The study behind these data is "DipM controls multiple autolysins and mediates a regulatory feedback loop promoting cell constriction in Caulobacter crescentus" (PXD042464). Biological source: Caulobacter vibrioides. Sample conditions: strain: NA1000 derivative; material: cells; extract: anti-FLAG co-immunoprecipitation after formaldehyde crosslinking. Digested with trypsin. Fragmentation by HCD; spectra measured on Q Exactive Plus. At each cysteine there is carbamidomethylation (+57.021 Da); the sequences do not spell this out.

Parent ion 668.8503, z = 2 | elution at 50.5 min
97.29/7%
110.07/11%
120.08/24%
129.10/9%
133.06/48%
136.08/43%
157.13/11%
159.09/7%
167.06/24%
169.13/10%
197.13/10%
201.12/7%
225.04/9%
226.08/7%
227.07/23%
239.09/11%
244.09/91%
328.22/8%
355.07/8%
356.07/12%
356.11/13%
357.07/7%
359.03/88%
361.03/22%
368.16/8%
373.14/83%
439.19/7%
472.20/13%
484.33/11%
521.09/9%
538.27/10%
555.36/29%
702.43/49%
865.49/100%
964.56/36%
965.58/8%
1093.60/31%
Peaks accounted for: y3 +PVL = 328.22, y4 +R = 484.33, y5 +A = 555.36, y6 +F = 702.43, y7 +Y = 865.49, y8 +V = 964.56, y9 +E = 1093.60, b2 +DQ = 244.09, b3 +E = 373.14, b4 +V = 472.20, b2-H2O = 226.08, b2-NH3 = 227.07, b3-NH3 = 356.11, internal-PV-CO = 169.13, internal-PV = 197.13, imm. F = 120.08, imm. Y = 136.08
ID: DQEVYFARPVL 99%
Elemental formula: C62H93N15O18 | Precursor mass error: +2.8 ppm | Intensity explained: 64% | Cleavages seen: 7 of 10 | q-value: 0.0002 | Peptide ends: one end was not made by the enzyme